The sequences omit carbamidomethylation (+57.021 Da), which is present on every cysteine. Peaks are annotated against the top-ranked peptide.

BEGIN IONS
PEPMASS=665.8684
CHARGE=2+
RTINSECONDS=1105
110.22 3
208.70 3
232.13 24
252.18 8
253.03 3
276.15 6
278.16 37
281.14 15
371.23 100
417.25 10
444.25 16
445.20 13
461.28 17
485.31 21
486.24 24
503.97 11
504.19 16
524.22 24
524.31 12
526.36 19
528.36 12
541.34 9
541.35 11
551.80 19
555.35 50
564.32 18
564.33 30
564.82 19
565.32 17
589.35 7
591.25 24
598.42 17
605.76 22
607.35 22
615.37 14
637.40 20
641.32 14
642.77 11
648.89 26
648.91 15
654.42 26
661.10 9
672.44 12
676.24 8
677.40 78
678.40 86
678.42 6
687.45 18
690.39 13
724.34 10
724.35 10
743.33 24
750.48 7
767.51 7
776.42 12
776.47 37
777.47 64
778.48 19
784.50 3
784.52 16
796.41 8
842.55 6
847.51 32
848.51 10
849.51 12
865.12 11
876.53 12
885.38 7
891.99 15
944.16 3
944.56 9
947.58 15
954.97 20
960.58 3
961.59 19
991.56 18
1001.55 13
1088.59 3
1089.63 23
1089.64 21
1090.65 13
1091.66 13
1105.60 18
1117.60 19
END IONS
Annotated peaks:
564.33	y4
677.40	y5 +I
776.47	y6 +V
847.51	y7 +A
960.58	y8 +L
1089.63	y9 +E
371.23	b3 +LQE
555.35	b5 +LA
654.42	b6 +V
767.51	b7 +I
637.40	b6-17
750.48	b7-17
848.51	y7+i
Leading candidate: LQELAVIPEYR [confident]
Molecular formula: C61H99N15O18
Monoisotopic mass: 1329.7293 Da
Precursor error: -5.3 ppm
Bond coverage: 6 of 10
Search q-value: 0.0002
Taxon: Saccharomyces cerevisiae
Measured neutral mass: 1329.722 Da
Termini: one end was not made by the enzyme
Residues the ladder does not order: L1-Q2, P8-R11

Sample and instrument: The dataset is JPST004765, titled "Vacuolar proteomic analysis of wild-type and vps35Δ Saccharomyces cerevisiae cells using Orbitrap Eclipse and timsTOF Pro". Taxon: Saccharomyces cerevisiae. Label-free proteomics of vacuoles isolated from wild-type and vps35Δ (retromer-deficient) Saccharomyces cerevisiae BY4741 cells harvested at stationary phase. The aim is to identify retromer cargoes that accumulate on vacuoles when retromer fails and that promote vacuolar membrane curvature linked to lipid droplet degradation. Sample conditions: strain: BY4741; material: isolated vacuoles; genotype: wild type; time: stationary phase. The sample was digested using trypsin. MS2 resolution: low (0.5 m/z tolerance).